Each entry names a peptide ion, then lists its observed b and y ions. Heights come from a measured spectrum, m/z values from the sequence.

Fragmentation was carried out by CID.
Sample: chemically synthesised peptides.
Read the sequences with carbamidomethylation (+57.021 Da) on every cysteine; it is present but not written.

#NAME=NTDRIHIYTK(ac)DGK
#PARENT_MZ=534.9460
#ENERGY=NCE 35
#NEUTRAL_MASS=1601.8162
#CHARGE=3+
Mass;I(rel);assignment
204.134;220;y2
216.098;30;b2
300.659;10;b5^2
319.161;30;y3
331.125;10;b3
369.188;390;b6^2
377.193;20;y6^2
425.730;240;b7^2
433.735;70;y7^2
487.226;10;b4
489.267;40;y4
502.264;80;y8^2
507.262;120;b8^2
557.786;20;b9^2
590.314;170;y5
600.310;90;b5
636.857;120;y10^2
642.838;40;b10^2
694.370;210;y11^2
700.352;999;b11^2
728.863;70;b12^2
737.369;310;b6
744.894;60;y12^2
753.378;460;y6
850.453;80;b7
866.462;140;y7
1013.516;20;b8

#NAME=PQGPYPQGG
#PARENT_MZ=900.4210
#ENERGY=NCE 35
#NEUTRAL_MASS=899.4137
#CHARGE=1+
Mass;I(rel);assignment
261.119;10;y3
283.140;60;b3
358.172;659;y4
380.193;40;b4
521.235;40;y5
543.256;589;b5
618.288;170;y6
640.309;140;b6
675.310;999;y7
768.367;719;b7
803.368;90;y8
825.389;290;b8

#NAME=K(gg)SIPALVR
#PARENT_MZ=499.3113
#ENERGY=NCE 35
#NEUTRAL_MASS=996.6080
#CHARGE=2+
Mass;I(rel);assignment
175.119;30;y1
274.187;50;y2
330.177;110;b2
387.271;30;y3
443.261;539;b3
458.309;20;y4
555.361;999;y5
611.351;10;b5
668.445;310;y6
724.435;30;b6
755.477;100;y7
823.504;40;b7

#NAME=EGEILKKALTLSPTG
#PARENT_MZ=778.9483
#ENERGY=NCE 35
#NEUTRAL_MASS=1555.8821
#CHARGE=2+
Mass;I(rel);assignment
274.140;678;y3
316.114;89;b3
361.172;392;y4
429.198;71;b4
474.256;54;y5
542.282;161;b5
564.853;54;y11^2
575.304;232;y6
598.866;54;b11^2
621.395;196;y12^2
642.382;54;b12^2
670.377;54;b6
685.916;125;y13^2
688.388;107;y7
690.909;71;b13^2
714.427;535;y14^2
741.432;250;b14^2
759.425;71;y8
798.472;89;b7
869.509;143;b8
887.520;285;y9
982.593;464;b9
1015.615;339;y10
1083.641;178;b10
1128.699;268;y11
1196.725;714;b11
1241.783;18;y12
1283.757;999;b12

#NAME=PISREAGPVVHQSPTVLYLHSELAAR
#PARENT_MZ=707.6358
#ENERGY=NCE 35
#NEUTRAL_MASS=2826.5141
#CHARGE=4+
Mass;I(rel);assignment
211.144;10;b2
261.808;30;y7^3
280.164;30;y5^2
298.176;10;b3
317.193;50;y3
353.858;20;y9^3
356.193;20;b7^2
391.552;20;y10^3
392.209;340;y7^2
404.719;90;b8^2
424.575;20;y11^3
430.277;180;y4
448.751;70;y8^2
453.577;20;b13^3
454.277;130;b4
458.258;40;y12^3
490.609;30;y13^3
503.788;100;b10^2
519.611;30;b15^3
530.283;130;y9^2
552.634;40;b16^3
559.320;360;y5
562.305;50;y15^3
572.317;559;b11^2
583.320;80;b5
586.825;110;y10^2
590.328;130;b17^3
607.992;569;y16^3
636.359;719;y11^2
641.015;120;y17^3
644.683;120;b18^3
646.352;899;y6
654.357;80;b6
674.037;160;y18^3
679.862;609;b13^2
682.377;100;b19^3
686.883;200;y12^2
711.378;30;b7
725.395;60;y20^3
728.389;200;b14^2
735.409;350;y13^2
749.074;110;y21^3
757.074;300;b21^3
778.925;809;y14^2
783.411;729;y7
792.089;40;y22^3
800.089;180;b22^3
808.431;20;b8
828.447;450;b16^2
837.783;160;b23^3
842.954;330;y15^2
844.122;200;y23^3
861.462;210;b24^3
873.133;110;y24^3
884.989;999;b17^2
896.495;250;y8
907.500;210;b9
910.828;60;y25^3
911.484;390;y16^2
961.018;40;y17^2
966.521;739;b18^2
1006.568;579;b10
1010.552;60;y18^2
1023.063;849;b19^2
1059.079;20;y19^2
1059.558;140;y9
1143.627;50;b11
1172.642;80;y10
1187.629;20;y22^2
1271.686;10;b12
1469.811;20;y13

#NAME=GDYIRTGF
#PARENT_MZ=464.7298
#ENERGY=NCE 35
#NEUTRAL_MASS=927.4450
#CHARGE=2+
Mass;I(rel);assignment
166.086;120;y1
173.056;80;b2
223.108;60;y2
324.155;190;y3
336.119;280;b3
378.706;999;y6^2
382.190;40;b7^2
436.219;40;y7^2
449.203;190;b4
480.257;959;y4
593.341;579;y5
605.304;250;b5
706.352;70;b6
756.404;270;y6
763.373;180;b7